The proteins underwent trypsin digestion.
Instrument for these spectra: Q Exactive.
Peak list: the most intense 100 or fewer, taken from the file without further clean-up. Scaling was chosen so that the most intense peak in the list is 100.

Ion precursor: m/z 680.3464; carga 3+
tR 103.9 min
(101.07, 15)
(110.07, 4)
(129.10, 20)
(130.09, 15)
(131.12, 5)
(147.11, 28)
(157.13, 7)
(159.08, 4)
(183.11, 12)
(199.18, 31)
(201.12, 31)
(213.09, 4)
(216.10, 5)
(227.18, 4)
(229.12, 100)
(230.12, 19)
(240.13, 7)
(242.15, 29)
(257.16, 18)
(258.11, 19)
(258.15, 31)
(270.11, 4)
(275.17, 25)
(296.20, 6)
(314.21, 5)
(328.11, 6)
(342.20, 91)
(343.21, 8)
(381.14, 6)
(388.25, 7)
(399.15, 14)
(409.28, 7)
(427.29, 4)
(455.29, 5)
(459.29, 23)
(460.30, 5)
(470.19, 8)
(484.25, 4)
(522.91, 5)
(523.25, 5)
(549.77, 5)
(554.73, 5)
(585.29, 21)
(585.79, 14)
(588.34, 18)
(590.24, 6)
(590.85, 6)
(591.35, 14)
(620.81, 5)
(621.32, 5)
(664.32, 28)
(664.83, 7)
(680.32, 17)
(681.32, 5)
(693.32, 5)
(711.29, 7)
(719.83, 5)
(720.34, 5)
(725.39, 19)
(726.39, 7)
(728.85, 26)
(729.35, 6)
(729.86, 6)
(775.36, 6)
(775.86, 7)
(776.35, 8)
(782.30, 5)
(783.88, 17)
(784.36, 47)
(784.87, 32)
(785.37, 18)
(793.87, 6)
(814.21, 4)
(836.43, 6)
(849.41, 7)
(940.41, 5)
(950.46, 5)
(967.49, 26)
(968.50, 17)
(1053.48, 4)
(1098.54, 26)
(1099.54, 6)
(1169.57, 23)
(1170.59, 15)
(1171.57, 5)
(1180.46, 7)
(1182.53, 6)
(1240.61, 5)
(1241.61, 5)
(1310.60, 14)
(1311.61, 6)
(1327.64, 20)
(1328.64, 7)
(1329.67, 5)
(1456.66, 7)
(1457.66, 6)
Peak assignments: y1 (147.11) | y2 (275.17) | y3 (388.25) | y4 (459.29) | y5 (588.34) | y6 (725.39) | y8 (967.49) | y8++ (484.25) | y9 (1098.54) | y9++ (549.77) | y10 (1169.57) | y10++ (585.29) | y11 (1240.61) | y11++ (620.81) | y12 (1327.64) | y12++ (664.32) | y13 (1456.66) | y13++ (728.85) | y15++ (849.41) | b2 (229.12) | b3 (342.20) | b4 (455.29) | y1-H2O (129.10) | y1-NH3 (130.09) | y2-H2O (257.16) | y2-NH3 (258.15) | y7-NH3 (836.43) | y8-NH3 (950.46) | y12-NH3 (1310.60) | y13-H2O++ (719.83) | y13-NH3++ (720.34) | y14-H2O++ (783.88) | y14-NH3++ (784.36) | a2 (201.12) | a3 (314.21) | a4 (427.29) | internal SA (159.08) | internal LI-CO (199.18) | internal LI (227.18) | internal IQ (242.15) | internal QE (258.11) | imm(Q) (101.07) | imm(H) (110.07) | b3 isotope (343.21) | y4 isotope (460.30) | y10++ isotope (585.79) | y12++ isotope (664.83) | y6 isotope (726.39) | y13++ isotope (729.35) | y13++ 2nd isotope (729.86) | y14-NH3++ isotope (784.87) | y14-NH3++ 2nd isotope (785.37) | y8 isotope (968.50) | y9 isotope (1099.54) | y11 isotope (1241.61) | y12 isotope (1328.64) | y13 isotope (1457.66)
Suggested sequence: IDLIQESAAMNQHEAIQK
Conf.: near certain, 99%
Calculated mass: 2038.0153 Da; Precursor mass error: +1.0 ppm; Intensity explained: 78%; Cleavages seen: 15 of 17; Observed mass: 2038.017 Da